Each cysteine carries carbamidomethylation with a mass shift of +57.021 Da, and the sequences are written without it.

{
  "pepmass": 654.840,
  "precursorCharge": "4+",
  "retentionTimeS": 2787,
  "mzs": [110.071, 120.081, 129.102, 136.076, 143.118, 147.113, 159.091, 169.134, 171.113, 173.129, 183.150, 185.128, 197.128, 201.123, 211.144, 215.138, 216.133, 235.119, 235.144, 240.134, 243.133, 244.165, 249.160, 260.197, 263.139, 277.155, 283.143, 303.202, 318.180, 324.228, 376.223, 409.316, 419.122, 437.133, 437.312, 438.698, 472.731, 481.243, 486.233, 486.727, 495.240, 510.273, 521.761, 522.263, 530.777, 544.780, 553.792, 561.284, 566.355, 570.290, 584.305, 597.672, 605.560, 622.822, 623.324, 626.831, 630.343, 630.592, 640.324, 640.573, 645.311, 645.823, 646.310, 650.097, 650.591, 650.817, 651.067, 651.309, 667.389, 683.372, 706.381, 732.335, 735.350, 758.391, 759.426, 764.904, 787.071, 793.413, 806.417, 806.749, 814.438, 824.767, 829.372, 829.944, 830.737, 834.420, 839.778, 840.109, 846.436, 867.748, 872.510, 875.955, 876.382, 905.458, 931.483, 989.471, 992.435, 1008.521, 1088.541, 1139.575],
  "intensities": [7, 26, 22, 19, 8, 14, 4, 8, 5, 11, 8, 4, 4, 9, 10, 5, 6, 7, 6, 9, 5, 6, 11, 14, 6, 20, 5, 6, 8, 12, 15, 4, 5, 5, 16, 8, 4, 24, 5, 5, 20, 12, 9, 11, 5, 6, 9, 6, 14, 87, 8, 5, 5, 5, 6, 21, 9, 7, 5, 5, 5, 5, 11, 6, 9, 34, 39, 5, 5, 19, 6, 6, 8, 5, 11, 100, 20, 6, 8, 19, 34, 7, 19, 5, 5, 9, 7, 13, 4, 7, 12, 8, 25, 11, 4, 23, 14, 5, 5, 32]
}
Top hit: GSISKECNLVYLIPHAVGSSEDLK (0.99)
Modified residues: only the fixed ones
Calculated monoisotopic mass: 2615.3265 Da
Intensity explained: 59%
Bonds covered: 14 of 23
Observed mass: 2615.331 Da
Stretches of unproven order: G1-S2, S4-N8, G18-D22
What each peak is: imm(H) at 110.071 | y1-H2O+ at 129.102 | imm(Y) at 136.076 | int(AV-CO) at 143.118 | y1+ at 147.113 | int(AV) at 171.113 | int(SI-CO) at 173.129 | int(IP-CO) at 183.150 | int(SI) at 201.123 | int(IP) at 211.144 | int(SK) at 216.133 | int(PH) at 235.119 | int(VY-CO) at 235.144 | b3-H2O+ at 240.134 | int(YL-CO) at 249.160 | y2+ at 260.197 | int(VY) at 263.139 | int(YL) at 277.155 | int(LIP) at 324.228 | int(LVY) at 376.223 | b8++ at 438.698 | b9-H2O++ at 486.233 | b9-NH3++ at 486.727 | b9++ at 495.240 | y14+++ at 510.273 | y10++ at 521.761 | y10++ iso1 at 522.263 | b10++ at 544.780 | y11-H2O++ at 561.284 | y11++ at 570.290 | b6-H2O+ at 584.305 | y12++ at 626.831 | y13++ at 683.372 | y7+ at 735.350 | y14++ at 764.904 | y21+++ at 787.071 | y15++ at 814.438 | y22+++ at 824.767 | y8+ at 834.420 | b8+ at 876.382 | y9+ at 905.458 | b9+ at 989.471 | b10+ at 1088.541 | y11+ at 1139.575

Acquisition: Experimental condition: run type: standard. Fragmentation mode: HCD. Origin: chemical peptide synthesis.